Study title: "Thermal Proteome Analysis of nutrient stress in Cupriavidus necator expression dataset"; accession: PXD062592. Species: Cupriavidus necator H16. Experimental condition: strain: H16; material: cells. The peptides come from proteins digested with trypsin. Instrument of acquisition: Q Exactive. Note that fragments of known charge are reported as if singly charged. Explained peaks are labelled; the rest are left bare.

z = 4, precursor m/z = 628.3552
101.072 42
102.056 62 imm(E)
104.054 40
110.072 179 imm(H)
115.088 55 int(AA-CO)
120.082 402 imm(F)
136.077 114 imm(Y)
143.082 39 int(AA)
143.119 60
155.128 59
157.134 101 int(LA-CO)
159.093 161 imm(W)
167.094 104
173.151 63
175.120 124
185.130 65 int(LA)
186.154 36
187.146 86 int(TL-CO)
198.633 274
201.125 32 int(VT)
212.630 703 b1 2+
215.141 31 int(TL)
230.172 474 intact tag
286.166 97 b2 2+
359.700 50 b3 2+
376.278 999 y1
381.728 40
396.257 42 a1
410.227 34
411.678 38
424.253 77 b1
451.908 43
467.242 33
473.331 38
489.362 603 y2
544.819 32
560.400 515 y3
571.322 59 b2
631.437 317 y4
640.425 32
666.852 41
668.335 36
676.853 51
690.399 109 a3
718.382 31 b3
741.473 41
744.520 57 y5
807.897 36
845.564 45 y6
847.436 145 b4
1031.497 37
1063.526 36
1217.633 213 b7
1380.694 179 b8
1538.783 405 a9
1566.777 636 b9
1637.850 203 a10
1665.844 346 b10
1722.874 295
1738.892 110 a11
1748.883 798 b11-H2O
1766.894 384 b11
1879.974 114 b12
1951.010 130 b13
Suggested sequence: [TMT6plex]-H[Carbamidomethyl]FFEVDRYWVTLAALK[TMT6plex]
Est. probability: 0.90
Modified residues: a TMT 6/10/11-plex tag on the N-terminus, carbamidomethylation on H1 and a TMT 6/10/11-plex tag on K16 | Molecular formula: C115[13C]8H182N26[15N]2O28 | Theoretical neutral mass: 2509.3887 Da | Precursor error: +1.2 ppm | Explained intensity: 85% | Backbone bonds with an ion: 13 of 15 | Species: Cupriavidus necator | Neutral mass: 2509.392 Da | Order not shown by the fragments: V5-R7